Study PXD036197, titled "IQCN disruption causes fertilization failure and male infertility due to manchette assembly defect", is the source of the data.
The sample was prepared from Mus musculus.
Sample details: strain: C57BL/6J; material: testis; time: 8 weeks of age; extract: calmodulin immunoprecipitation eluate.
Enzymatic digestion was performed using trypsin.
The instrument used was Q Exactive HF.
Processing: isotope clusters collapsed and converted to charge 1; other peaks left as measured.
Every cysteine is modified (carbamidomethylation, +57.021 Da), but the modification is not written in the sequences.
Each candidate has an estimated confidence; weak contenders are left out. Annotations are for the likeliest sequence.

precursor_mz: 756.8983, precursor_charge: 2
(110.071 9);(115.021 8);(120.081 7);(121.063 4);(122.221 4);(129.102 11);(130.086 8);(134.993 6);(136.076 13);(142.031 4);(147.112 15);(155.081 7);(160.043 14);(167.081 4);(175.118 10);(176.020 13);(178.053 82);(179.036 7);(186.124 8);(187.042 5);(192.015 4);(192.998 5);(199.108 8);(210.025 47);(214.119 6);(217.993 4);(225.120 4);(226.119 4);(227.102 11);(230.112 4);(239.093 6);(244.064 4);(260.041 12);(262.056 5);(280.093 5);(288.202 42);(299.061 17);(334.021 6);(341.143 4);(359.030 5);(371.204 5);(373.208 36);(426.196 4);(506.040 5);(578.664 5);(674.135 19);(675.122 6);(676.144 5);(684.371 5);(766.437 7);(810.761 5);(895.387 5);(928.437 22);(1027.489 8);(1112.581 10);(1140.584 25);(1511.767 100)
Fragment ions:
147.112: y1
373.208: y3
371.204: b3
684.371: b6
928.437: b8
1140.584: b10
129.102: y1-H2O
130.086: y1-NH3
Top hit: RVDVVDEDVLPEK, probability 99%
Mods: none
Formula: C65H109N17O24
Error: -0.7 ppm
Intensity explained: 18%
Backbone bonds with an ion: 5 of 12
Order not fixed by the main ion series: R1-D3, V4-D6, E7-D8, V9-L10, P11-E12